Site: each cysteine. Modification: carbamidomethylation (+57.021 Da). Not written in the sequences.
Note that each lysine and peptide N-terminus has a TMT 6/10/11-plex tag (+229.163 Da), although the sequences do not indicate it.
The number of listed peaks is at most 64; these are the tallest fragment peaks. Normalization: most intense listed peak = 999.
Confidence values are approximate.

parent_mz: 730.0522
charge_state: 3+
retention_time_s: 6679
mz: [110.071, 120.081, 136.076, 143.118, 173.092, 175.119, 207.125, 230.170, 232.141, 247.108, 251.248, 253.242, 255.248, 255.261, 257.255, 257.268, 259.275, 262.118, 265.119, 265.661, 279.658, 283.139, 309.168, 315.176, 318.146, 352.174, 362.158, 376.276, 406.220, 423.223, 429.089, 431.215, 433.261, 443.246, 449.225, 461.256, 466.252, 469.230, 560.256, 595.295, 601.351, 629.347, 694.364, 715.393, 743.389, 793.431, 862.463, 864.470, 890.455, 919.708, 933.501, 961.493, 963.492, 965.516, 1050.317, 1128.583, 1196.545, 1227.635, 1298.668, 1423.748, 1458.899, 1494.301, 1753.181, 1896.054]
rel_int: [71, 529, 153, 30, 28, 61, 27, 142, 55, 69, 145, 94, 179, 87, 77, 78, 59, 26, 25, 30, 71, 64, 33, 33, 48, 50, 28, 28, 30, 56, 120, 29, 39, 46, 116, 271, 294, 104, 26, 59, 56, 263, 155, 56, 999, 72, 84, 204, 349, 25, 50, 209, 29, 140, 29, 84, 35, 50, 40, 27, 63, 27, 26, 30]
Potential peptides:
1. SGSPANFAVYTAVVEPHGR (prob. 99%)
Modifications: only the fixed ones; Molecular formula: C95[13C]4H151N26[15N]O29; Theoretical neutral mass: 2187.1276 Da; Share of listed intensity explained: 73%; Bond coverage: 14 of 18; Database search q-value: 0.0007; Source protein: Serine hydroxymethyltransferase (A0A3Q2EBC7); Protein's organism: Cyprinodon variegatus; Precursor neutral mass: 2187.135 Da; Specificity: one end was not made by the enzyme; Residues the ladder does not order: S1-S3, P4-A5, P16-H17
Annotation: y1 at 175.119 | y2 at 232.141 | y4 at 466.252 | y5 at 595.295 | y6 at 694.364 | y7 at 793.431 | y8 at 864.470 | y9 at 965.516 | y10 at 1128.583 | b3 at 461.256 | b5 at 629.347 | b6 at 743.389 | b7 at 890.455 | b8 at 961.493 | y3-NH3 at 352.174 | y4-NH3 at 449.225 | b3-H2O at 443.246 | a3 at 433.261 | a5 at 601.351 | a6 at 715.393 | a7 at 862.463 | a8 at 933.501 | internal TA at 173.092 | internal YT-H2O at 247.108 | internal NF at 262.118 | internal YT at 265.119 | internal PAN at 283.139 | imm H at 110.071 | imm F at 120.081 | imm Y at 136.076 | intact tag at 230.170

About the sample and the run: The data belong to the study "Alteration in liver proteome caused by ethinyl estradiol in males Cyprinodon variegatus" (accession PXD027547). Organism(s): Cyprinodon variegatus. The sample: run type: fraction series; material: liver; sex: male; TMT mix: 5 ethinyl estradiol 100 ng/L pools and 5 solvent control (DMSO) pools; time: 7 days exposure. Protease for the digest: trypsin. The spectra were recorded on LTQ Orbitrap Elite.